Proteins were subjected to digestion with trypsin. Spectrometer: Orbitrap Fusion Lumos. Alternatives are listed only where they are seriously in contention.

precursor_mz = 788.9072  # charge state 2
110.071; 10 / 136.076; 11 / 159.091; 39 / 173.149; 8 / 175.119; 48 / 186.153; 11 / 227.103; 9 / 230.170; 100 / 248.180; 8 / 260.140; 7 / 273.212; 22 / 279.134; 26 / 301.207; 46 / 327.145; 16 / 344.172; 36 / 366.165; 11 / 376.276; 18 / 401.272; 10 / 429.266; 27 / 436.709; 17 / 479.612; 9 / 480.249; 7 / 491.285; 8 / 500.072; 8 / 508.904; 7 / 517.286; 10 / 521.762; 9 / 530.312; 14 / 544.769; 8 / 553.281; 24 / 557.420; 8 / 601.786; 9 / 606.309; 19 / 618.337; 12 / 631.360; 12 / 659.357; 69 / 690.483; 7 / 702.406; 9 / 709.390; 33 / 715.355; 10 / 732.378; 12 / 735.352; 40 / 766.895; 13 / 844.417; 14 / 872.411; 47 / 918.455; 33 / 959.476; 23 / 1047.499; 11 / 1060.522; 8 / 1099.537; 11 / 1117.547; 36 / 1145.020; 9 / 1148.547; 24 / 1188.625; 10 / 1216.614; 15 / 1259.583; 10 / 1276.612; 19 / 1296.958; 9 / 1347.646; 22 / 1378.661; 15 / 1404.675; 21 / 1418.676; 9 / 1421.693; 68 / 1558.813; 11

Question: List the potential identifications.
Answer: [TMT6plex]-AQTEWNTGVWR
Reliability: very high
Alternative assignments: n/a

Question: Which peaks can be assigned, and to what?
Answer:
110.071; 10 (n/a) / 136.076; 11 (n/a) / 159.091; 39 (imm. W) / 173.149; 8 (n/a) / 175.119; 48 (y1) / 186.153; 11 (n/a) / 227.103; 9 (n/a) / 230.170; 100 (cleaved tag) / 248.180; 8 (n/a) / 260.140; 7 (n/a) / 273.212; 22 (a1) / 279.134; 26 (n/a) / 301.207; 46 (b1) / 327.145; 16 (n/a) / 344.172; 36 (y2-NH3) / 366.165; 11 (n/a) / 376.276; 18 (n/a) / 401.272; 10 (a2) / 429.266; 27 (b2) / 436.709; 17 (n/a) / 479.612; 9 (n/a) / 480.249; 7 (n/a) / 491.285; 8 (n/a) / 500.072; 8 (n/a) / 508.904; 7 (n/a) / 517.286; 10 (y4) / 521.762; 9 (n/a) / 530.312; 14 (b3) / 544.769; 8 (n/a) / 553.281; 24 (n/a) / 557.420; 8 (n/a) / 601.786; 9 (n/a) / 606.309; 19 (n/a) / 618.337; 12 (y5) / 631.360; 12 (a4) / 659.357; 69 (b4) / 690.483; 7 (n/a) / 702.406; 9 (n/a) / 709.390; 33 (n/a) / 715.355; 10 (y6-NH3) / 732.378; 12 (y6) / 735.352; 40 (n/a) / 766.895; 13 (n/a) / 844.417; 14 (n/a) / 872.411; 47 (n/a) / 918.455; 33 (y7) / 959.476; 23 (b6) / 1047.499; 11 (y8) / 1060.522; 8 (b7) / 1099.537; 11 (b8-H2O) / 1117.547; 36 (b8) / 1145.020; 9 (n/a) / 1148.547; 24 (y9) / 1188.625; 10 (a9) / 1216.614; 15 (b9) / 1259.583; 10 (y10-NH3) / 1276.612; 19 (y10) / 1296.958; 9 (n/a) / 1347.646; 22 (n/a) / 1378.661; 15 (n/a) / 1404.675; 21 (n/a) / 1418.676; 9 (n/a) / 1421.693; 68 (n/a) / 1558.813; 11 (n/a)

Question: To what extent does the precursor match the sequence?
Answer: The deviation from the calculated m/z of 788.9071 is +0.1 ppm.

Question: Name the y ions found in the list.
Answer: y1, y4, y5, y6, y7, y8, y9 and y10.